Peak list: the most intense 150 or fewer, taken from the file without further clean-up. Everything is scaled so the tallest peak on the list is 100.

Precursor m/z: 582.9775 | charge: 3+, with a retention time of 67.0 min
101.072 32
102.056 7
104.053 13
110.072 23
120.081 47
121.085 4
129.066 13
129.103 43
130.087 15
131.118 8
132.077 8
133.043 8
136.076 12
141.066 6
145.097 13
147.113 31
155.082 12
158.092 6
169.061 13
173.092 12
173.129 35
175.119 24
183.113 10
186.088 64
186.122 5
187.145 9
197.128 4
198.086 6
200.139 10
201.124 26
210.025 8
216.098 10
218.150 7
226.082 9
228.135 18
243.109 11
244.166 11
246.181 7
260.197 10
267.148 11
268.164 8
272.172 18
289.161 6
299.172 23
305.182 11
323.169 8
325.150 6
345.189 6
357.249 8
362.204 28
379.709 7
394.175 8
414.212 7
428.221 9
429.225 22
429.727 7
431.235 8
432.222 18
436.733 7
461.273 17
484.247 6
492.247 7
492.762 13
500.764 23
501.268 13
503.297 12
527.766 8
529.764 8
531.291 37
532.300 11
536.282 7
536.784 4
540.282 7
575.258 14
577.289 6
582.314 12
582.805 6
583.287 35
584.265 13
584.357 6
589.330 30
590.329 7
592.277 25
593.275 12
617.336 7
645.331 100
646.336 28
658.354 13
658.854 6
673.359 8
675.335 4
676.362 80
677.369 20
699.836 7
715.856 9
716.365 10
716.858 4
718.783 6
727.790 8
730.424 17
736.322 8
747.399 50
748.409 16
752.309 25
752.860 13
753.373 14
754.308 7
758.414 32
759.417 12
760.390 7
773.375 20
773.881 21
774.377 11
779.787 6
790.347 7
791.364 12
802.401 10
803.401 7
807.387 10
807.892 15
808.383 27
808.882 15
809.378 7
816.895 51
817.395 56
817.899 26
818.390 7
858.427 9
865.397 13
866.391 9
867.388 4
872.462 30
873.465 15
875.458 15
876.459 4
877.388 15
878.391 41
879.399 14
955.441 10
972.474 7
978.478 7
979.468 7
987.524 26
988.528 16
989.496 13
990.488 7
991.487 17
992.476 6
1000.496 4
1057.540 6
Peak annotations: 147.113 (y(1)) | 218.150 (y(2)) | 305.182 (y(3)) | 362.204 (y(4)) | 461.273 (y(5)) | 589.330 (y(7)) | 676.362 (y(8)) | 747.399 (y(9)) | 875.458 (y(10)) | 989.496 (y(11)) | 658.354 (y(14)²⁺) | 345.189 (b(3)) | 432.222 (b(4)) | 531.291 (b(5)) | 645.331 (b(6)) | 323.169 (b(6)²⁺) | 758.414 (b(7)) | 379.709 (b(7)²⁺) | 872.462 (b(8)) | 436.733 (b(8)²⁺) | 500.764 (b(9)²⁺) | 536.282 (b(10)²⁺) | 129.103 (y(1)-H2O) | 130.087 (y(1)-NH3) | 200.139 (y(2)-H2O) | 201.124 (y(2)-NH3) | 173.092 (y(4)-NH3²⁺) | 858.427 (y(10)-NH3) | 429.225 (y(10)-H2O²⁺) | 972.474 (y(11)-NH3) | 414.212 (b(4)-H2O) | 428.221 (b(8)-NH3²⁺) | 492.247 (b(9)-NH3²⁺) | 527.766 (b(10)-NH3²⁺) | 503.297 (a(5)) | 617.336 (a(6)) | 730.424 (a(7)) | 198.086 (internal ASG-H2O) | 216.098 (internal ASG) | 228.135 (internal GAV) | 101.072 (Q immonium) | 429.727 (y(10)-H2O²⁺ 13C) | 501.268 (b(9)²⁺ 13C) | 536.784 (b(10)²⁺ 13C) | 590.329 (y(7) 13C) | 646.336 (b(6) 13C) | 658.854 (y(14)²⁺ 13C) | 677.369 (y(8) 13C) | 748.409 (y(9) 13C) | 759.417 (b(7) 13C) | 873.465 (b(8) 13C) | 876.459 (y(10) 13C)
Proposed peptides:
1. RSTSVNLNQASGAVGSAK (0.99)
Modifications: none; Molecular formula: C70H123N25O27; Share of listed intensity explained: 43%; Cleavages seen: 14 of 17; Protein match: HEAT repeat-containing protein 5B (HEATR5B, Q9P2D3); Protein positions: 1561-1578; Protein's organism: Homo sapiens; Precursor neutral mass: 1745.911 Da

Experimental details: The material is from Homo sapiens. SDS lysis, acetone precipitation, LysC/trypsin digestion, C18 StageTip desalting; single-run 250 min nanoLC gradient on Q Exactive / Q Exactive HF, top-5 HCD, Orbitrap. Sample conditions: material: cell line; strain: TOV112D. Enzymatic digestion was performed using trypsin. Note that fragmentation was by HCD.